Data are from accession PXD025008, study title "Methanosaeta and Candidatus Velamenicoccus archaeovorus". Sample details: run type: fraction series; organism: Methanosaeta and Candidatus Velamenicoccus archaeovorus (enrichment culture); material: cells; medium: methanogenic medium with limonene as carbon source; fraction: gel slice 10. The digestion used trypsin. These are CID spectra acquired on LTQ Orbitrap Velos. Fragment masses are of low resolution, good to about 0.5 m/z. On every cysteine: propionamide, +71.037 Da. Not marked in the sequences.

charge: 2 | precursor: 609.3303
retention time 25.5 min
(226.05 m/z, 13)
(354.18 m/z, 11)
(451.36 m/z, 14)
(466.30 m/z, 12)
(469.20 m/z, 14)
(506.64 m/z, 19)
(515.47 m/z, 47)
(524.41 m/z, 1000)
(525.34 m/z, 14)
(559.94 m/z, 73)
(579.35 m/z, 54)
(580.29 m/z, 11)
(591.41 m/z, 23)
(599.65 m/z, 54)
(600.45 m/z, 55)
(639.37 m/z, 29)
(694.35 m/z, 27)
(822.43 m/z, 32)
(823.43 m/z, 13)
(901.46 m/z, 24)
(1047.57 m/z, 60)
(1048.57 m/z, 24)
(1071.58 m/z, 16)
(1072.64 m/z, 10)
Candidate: VAPQKDLGFDK - 0.99
Modifications: none
Elemental formula: C55H88N14O17
Precursor error: +0.7 ppm
Share of listed intensity explained: 89%
Precursor neutral mass: 1216.646 Da
Order not fixed by the main ion series: P3-Q4, G8-D10
What each peak is:
m/z 524.41: b5 or y9^2
m/z 559.94: y10^2
m/z 1047.57: y9
m/z 600.45: parent-H2O^2
m/z 579.35: y5
m/z 515.47: y9-H2O^2
m/z 822.43: y7
m/z 639.37: b6
m/z 694.35: y6
m/z 1048.57: y9 13C
m/z 1071.58: b10
m/z 823.43: y7 13C
m/z 466.30: y4
m/z 580.29: y5 13C
m/z 1072.64: b10 13C